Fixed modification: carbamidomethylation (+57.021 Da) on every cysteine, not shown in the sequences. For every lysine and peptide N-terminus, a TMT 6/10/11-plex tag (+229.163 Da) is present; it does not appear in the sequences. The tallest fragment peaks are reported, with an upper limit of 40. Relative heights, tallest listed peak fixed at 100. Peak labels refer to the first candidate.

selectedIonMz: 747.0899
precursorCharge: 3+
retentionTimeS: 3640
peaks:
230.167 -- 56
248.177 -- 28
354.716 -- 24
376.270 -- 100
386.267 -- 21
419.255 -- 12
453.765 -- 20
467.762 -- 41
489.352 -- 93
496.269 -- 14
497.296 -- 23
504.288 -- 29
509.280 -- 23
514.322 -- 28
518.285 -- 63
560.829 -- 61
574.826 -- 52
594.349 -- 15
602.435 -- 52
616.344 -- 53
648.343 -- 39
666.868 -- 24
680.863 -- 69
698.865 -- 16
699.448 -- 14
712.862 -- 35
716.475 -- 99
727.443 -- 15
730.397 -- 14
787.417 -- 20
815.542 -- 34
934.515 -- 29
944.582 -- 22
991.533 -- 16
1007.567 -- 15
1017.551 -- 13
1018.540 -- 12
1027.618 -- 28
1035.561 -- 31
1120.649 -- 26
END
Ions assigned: 376.270 [y1], 489.352 [y2], 602.435 [y3], 716.475 [y4], 815.542 [y5], 944.582 [y6], 386.267 [b1], 514.322 [b2], 354.716 [b4++], 934.515 [b6], 467.762 [b6++], 1035.561 [b7], 518.285 [b7++], 574.826 [b8++], 648.343 [b9++], 712.862 [b10++], 699.448 [y4-NH3], 1027.618 [y7-CH4SO], 497.296 [b2-NH3], 594.349 [b3-NH3], 1017.551 [b7-H2O], 1018.540 [b7-NH3], 509.280 [b7-H2O++], 1007.567 [a7], 230.167 [intact tag]
ID: RQPPPETIM[Oxidation]EVNLLK
Confidence in the match: confident
Alternatives: -
PTMs: oxidation on M9
Mass error: -14.9 ppm
Share of listed intensity explained: 70%
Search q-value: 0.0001
Protein match: Disks large homolog 3 (Dlg3, P70175)
Observed mass: 2238.248 Da
Residues whose order the peaks leave open: P5-E6

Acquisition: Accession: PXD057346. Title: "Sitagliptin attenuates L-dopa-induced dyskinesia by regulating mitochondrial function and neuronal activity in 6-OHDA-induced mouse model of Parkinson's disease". organism=Mus musculus. Recorded for this sample: run type: fraction series; material: striatum; mixed conditions: vehicle + L-dopa and sitagliptin + L-dopa; fraction: fraction 01. enzyme=trypsin. Instrument: Orbitrap Exploris 240, HCD.